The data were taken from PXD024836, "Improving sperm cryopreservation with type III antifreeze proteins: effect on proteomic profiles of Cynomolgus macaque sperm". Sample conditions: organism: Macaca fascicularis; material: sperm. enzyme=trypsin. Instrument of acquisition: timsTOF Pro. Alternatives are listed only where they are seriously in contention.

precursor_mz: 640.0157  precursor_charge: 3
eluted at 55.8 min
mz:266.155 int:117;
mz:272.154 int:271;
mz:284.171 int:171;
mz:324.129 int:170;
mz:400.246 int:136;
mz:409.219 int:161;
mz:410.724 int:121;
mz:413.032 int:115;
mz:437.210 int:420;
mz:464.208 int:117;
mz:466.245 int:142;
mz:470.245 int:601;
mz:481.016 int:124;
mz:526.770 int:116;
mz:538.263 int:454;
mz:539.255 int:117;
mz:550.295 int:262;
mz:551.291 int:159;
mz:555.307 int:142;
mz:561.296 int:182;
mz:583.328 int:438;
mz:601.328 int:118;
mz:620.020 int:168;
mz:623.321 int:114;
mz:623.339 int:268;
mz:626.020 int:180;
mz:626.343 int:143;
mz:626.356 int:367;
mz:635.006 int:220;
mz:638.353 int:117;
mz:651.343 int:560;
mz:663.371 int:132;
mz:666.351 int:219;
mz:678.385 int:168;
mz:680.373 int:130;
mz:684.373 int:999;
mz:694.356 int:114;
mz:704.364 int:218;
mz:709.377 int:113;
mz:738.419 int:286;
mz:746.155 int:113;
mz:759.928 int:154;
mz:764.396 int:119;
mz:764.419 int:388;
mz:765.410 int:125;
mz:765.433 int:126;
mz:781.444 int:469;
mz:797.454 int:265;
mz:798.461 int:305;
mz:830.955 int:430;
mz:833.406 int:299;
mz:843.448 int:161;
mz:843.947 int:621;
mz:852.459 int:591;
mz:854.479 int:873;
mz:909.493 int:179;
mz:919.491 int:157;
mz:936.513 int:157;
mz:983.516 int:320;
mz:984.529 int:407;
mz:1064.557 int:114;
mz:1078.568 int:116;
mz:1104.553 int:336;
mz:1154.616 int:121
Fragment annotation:
y2: 284.171
y3: 470.245
y4: 583.328
y5: 684.373
y6: 797.454
y7: 854.479
y8: 983.516
y9: 1154.616
y14 2+: 852.459
b3: 272.154
b5: 538.263
b6: 651.343
b7: 764.419
b9: 1064.557
b10 2+: 561.296
y14-H2O 2+: 843.448
y14-NH3 2+: 843.947
b10-NH3: 1104.553
a6: 623.339
int(GEH): 324.129
int(LGEH): 437.210
Call: TLGEHIIK(carb)EGLTLWHK (90%)
Modified residues: carbamylation on K8
Molecular formula: C88H140N24O24
Precursor error: -11.4 ppm
Share of listed intensity explained: 52%
Bonds covered: 12 of 15
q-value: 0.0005
Observed mass: 1917.025 Da